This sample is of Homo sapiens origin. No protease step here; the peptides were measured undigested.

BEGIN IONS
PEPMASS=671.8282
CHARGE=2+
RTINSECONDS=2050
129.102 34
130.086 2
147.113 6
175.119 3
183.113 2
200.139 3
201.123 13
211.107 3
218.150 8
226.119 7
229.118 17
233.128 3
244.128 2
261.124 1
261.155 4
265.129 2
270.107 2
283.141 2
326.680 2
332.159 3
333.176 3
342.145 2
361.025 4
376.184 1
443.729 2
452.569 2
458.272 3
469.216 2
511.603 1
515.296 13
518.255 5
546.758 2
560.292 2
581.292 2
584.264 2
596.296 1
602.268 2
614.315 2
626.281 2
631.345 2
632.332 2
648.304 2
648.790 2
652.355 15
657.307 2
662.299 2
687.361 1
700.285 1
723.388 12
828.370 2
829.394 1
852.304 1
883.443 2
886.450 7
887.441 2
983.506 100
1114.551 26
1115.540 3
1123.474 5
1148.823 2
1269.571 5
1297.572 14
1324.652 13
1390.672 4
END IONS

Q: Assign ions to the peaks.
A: y9 (983.506) | y10 (1114.551) | b2 (229.118) | y6 (652.355) | y5 (515.296) | a2 (201.123) | y7 (723.388) | y8 (886.450) | y4 (458.272) | a3 (332.159) | b2-H2O (211.107) | internal-PY-CO (233.128) | y1 (175.119) | b5-H2O (602.268) | y6²⁺ (326.680) | y8²⁺ (443.729) | b3-H2O (342.145) | internal-PYAH (469.216) | b7 (828.370) | internal-PY (261.124)

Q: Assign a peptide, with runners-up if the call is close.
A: EVMPYAHGPSVR
Certainty: secure

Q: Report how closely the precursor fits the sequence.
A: Calc. m/z 671.8323, error -6.0 ppm.

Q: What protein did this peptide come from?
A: Oligodendrocyte transcription factor 2 (OLIG2, Q13516), residues 133 to 144; the same sequence is also encoded elsewhere (other genes: 1).